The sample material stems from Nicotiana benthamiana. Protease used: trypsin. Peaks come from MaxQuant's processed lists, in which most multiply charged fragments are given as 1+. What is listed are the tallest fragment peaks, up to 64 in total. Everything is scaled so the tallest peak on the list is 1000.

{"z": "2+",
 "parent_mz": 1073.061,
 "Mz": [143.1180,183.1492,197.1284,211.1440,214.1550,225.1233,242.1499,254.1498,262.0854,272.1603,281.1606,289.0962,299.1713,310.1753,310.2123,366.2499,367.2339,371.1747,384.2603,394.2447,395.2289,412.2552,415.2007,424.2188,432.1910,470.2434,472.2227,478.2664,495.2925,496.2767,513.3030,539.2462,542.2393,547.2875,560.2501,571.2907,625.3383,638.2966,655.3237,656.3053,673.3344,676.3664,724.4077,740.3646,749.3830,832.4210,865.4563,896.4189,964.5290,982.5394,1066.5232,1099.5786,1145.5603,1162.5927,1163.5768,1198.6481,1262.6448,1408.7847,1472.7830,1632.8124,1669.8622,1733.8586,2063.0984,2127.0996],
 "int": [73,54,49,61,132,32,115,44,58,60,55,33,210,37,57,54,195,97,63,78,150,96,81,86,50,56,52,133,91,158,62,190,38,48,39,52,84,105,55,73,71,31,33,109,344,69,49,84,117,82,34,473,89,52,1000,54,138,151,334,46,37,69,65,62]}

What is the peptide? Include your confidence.
- QIGITC(cam)PIVPGIM(ox)PIN(deam)NYK - probable, 95%

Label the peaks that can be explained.
  183.1492 internal PI-CO
  197.1284 internal VP
  211.1440 internal PI
  214.1550 a2
  225.1233 b2-NH3
  242.1499 b2
  254.1498 internal VPG
  262.0854 internal TC(cam)
  272.1603 internal GIT
  281.1606 b3-H2O
  299.1713 b3
  310.1753 y2
  310.2123 internal PIV
  367.2339 internal IVPG
  371.1747 internal C(cam)PI
  384.2603 a4
  394.2447 b4-H2O
  395.2289 b4-NH3
  412.2552 b4
  415.2007 internal PGIM(ox)
  424.2188 y3
  432.1910 internal GITC(cam)
  470.2434 internal C(cam)PIV
  472.2227 internal ITC(cam)P
  495.2925 b5-H2O
  496.2767 b5-NH3
  513.3030 b5
  539.2462 y4
  625.3383 internal PGIM(ox)PI
  655.3237 b6-H2O
  656.3053 b6-NH3
  673.3344 b6
  749.3830 y6
  832.4210 y7-CH4SO
  865.4563 b8-H2O
  896.4189 y7
  964.5290 b9-H2O
  982.5394 b9
  1066.5232 y9
  1099.5786 y10-CH4SO
  1163.5768 y10
  1198.6481 y11-CH4SO
  1262.6448 y11
  1408.7847 y13-CH4SO
  1472.7830 y13
  1632.8124 y14
  1669.8622 y15-CH4SO
  1733.8586 y15

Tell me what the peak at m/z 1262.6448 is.
The peak at m/z 1262.6448 is the ion y11, which here means the last 11 residues (VPGIMPINNYK), charge 1+.

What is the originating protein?
Methylenetetrahydrofolate reductase (J7EQ04, Nicotiana sylvestris), residues 211 to 229; it is shared, with other genes numbering 5.